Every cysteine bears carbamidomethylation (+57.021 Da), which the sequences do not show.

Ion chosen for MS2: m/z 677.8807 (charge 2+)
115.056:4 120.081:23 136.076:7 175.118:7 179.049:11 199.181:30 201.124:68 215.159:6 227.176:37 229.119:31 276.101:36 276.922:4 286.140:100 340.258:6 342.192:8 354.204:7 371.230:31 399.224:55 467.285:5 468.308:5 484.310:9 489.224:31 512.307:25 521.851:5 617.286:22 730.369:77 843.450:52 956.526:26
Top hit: LGDILILQGRPC
Certainty: secure
PTMs: only the fixed ones; Bond coverage: 8 of 11; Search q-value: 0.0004; Protein: Translation elongation factor IF5A C-terminal domain-containing protein (SMACR_01601, A0A8S8ZZ67); Location: 42-53; Measured neutral mass: 1353.747 Da; Specificity: one end was not made by the enzyme; Residues whose order the peaks leave open: L1-D3, G9-R10
Marked peaks:
- y1, 179.049
- internal IL-CO, 199.181
- internal DI-CO, 201.124
- internal IL, 227.176
- internal DI, 229.119
- y2, 276.101
- b3, 286.140
- internal ILI, 340.258
- internal QGR, 342.192
- a4, 371.230
- b4, 399.224
- a5, 484.310
- y4, 489.224
- b5, 512.307
- y5, 617.286
- y6, 730.369
- y7, 843.450
- y8, 956.526

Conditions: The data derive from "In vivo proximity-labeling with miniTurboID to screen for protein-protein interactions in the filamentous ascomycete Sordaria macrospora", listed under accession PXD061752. The analysed material came from Sordaria macrospora. Mycelium grown 3 days in BMM, biotin pulse; lysis, Strep-Tactin affinity capture of biotinylated proteins, SDS-PAGE, in-gel trypsin digestion, C18 StageTips; nanoLC C18 on Q Exactive HF, data-dependent top10 HCD; MaxQuant LFQ. Proteins were cut into peptides with trypsin. MS used: Q Exactive HF. Processing: isotope clusters collapsed and converted to charge 1; other peaks left as measured.